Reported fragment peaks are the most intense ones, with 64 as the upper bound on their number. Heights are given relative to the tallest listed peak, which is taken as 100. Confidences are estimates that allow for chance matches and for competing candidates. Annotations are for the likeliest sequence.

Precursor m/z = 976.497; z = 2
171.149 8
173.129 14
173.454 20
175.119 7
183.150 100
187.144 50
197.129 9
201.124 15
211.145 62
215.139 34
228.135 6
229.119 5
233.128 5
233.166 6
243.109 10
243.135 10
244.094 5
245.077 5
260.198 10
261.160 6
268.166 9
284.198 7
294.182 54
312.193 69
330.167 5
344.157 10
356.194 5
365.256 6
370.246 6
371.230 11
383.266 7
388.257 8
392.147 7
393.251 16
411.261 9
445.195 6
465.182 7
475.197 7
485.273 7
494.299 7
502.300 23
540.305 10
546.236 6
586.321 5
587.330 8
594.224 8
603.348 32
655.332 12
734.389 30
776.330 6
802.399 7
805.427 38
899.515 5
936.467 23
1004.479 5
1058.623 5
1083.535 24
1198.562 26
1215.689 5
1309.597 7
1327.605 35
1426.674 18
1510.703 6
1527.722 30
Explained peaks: 260.198 is y2, 388.257 is y3, 502.300 is y4, 603.348 is y5, 734.389 is y6, 805.427 is y7, 936.467 is y8, 1083.535 is y9, 1198.562 is y10, 1327.605 is y11, 1426.674 is y12, 1527.722 is y13, 215.139 is b2, 312.193 is b3, 370.246 is y3-H2O, 371.230 is y3-NH3, 485.273 is y4-NH3, 586.321 is y5-NH3, 1309.597 is y11-H2O, 1510.703 is y13-NH3, 197.129 is b2-H2O, 294.182 is b3-H2O, 187.144 is a2, 284.198 is a3, 173.129 is internal TV-CO, 183.150 is internal LP-CO, 201.124 is internal TV, 211.145 is internal LP, 229.119 is internal VE, 243.109 is internal NQ, 245.077 is internal ED, 330.167 is internal TVE, 344.157 is internal TNQ, 356.194 is internal NQI, 392.147 is internal EDF, 411.261 is internal PITV, 445.195 is internal TVED, 465.182 is internal DFMA, 475.197 is internal MTNQ, 540.305 is internal PITVE, 655.332 is internal PITVED
Peptide candidates:
1. TLPITVEDFMAMTNQIK, 99%
Molecular formula: C86H142N20O27S2
Calculated mass: 1950.9795 Da
Share of listed intensity explained: 83%
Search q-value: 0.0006
Protein's organism: Fusobacterium nucleatum
Measured neutral mass: 1950.979 Da

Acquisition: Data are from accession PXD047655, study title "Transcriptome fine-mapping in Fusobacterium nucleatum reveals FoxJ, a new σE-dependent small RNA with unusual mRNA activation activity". The biological material was derived from Fusobacterium nucleatum subsp. nucleatum ATCC 23726. The study maps transcript 5' and 3' ends in Fusobacterium nucleatum and characterises FoxJ, a sigma E-dependent small RNA. Proteomics compared cells overexpressing FoxJ from a plasmid with empty-plasmid controls, by analysis of an excised SDS gel band and by label-free total proteome analysis. Protease: trypsin. Acquired on Orbitrap Fusion with HCD.